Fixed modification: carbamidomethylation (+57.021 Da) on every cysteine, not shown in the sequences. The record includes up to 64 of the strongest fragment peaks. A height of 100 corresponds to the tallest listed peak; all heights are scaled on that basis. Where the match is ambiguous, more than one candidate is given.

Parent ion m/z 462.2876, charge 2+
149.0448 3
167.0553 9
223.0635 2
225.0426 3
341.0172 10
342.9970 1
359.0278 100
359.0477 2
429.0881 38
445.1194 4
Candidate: ALIHTIAGK
Chance of being right: 0.60
Close rivals: none in contention
Assignments: no assignments

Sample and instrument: This one is from Phaffia rhodozyma. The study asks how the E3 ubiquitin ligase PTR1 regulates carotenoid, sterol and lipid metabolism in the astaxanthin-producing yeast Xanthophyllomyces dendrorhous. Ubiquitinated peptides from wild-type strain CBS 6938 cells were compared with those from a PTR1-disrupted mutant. Sample details: strain: CBS 6938; material: cells; time: 12 h culture; extract: K-ε-GG ubiquitin remnant peptide enrichment. Digested with trypsin. Spectra were acquired by HCD fragmentation; the instrument was Q Exactive HF-X.